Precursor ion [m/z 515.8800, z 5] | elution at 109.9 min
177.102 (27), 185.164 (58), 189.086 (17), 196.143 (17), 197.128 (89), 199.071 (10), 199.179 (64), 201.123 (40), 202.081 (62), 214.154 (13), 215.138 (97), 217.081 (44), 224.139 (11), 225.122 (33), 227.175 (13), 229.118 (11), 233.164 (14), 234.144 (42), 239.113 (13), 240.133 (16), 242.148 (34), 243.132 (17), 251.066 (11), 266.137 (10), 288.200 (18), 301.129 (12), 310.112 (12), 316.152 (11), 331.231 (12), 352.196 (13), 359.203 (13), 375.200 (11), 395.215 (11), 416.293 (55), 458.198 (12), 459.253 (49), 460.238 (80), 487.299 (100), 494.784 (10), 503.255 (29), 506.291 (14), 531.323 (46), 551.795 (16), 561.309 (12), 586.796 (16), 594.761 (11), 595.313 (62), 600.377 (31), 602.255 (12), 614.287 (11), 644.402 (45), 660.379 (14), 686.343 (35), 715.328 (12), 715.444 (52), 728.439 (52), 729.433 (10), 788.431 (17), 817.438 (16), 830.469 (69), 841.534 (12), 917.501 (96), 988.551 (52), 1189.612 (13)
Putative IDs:
1. (carb)-SNKEIFLRELISNASDALDKIR - good, 85%
2. SNK(carb)EIFLRELISNASDALDKIR - speculative, 5%
PTMs: carbamylation on the N-terminus
Taxon: Homo sapiens
Measured neutral mass: 2574.364 Da
Residues the ladder does not order: S1-I11, I21-R22
Fragment ions (best match): 288.200 (y2), 416.293 (y3), 531.323 (y4), 644.402 (y5), 715.444 (y6), 830.469 (y7), 917.501 (y8), 459.253 (y8^2), 988.551 (y9), 551.795 (y10^2), 1189.612 (y11), 595.313 (y11^2), 586.796 (y11-NH3^2)

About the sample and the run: Sample origin: Homo sapiens. Recorded for this sample: material: colon mucosa biopsy (sigmoid); clinical group: ulcerative colitis (non-inflamed tissue); method: nanoLC C18, Q Exactive Plus, positive DDA, label-free. Fragmentation mode: HCD.